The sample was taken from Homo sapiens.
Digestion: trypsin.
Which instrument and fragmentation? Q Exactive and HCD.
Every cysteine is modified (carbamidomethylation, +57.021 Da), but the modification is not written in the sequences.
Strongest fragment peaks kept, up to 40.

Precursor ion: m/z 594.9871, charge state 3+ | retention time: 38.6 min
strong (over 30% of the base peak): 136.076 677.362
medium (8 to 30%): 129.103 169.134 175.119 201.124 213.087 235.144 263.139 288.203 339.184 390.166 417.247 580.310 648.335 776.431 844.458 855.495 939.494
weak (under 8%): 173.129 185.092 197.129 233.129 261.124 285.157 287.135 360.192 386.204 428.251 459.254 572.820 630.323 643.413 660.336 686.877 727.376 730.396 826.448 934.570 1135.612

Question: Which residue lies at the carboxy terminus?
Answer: That is arginine (R).

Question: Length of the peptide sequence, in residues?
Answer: It has 15 residues.

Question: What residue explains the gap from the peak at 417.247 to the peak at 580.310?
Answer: A residue mass of 163.063, that of tyrosine (Y), matches the observed gap of 163.063.

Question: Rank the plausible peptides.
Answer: YVVGQTPVYVPYEIR (99%)

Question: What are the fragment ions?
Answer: 136.076 is immonium Y, 169.134 is int. PV-CO, 175.119 is y1, 197.129 is int. PV, 233.129 is int. PY-CO, 235.144 is a2, 261.124 is int. PY, 263.139 is b2, 285.157 is int. VGQ, 287.135 is int. GQT, 288.203 is y2, 339.184 is y5^2, 360.192 is int. PVY, 386.204 is int. VGQT, 390.166 is int. PYE, 417.247 is y3, 580.310 is y4, 630.323 is b6-H2O, 648.335 is b6, 660.336 is y5-NH3, 677.362 is y5, 727.376 is b7-H2O, 776.431 is y6, 826.448 is b8-H2O, 844.458 is b8, 939.494 is y7, 1135.612 is y9

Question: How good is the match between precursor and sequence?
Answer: Error +2.4 ppm vs. calculated m/z 594.9857.

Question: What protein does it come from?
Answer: Neurofascin (NFASC, O94856), residues 786 to 800.

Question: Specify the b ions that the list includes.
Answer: b2, b6 and b8.

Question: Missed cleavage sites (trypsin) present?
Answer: It has none.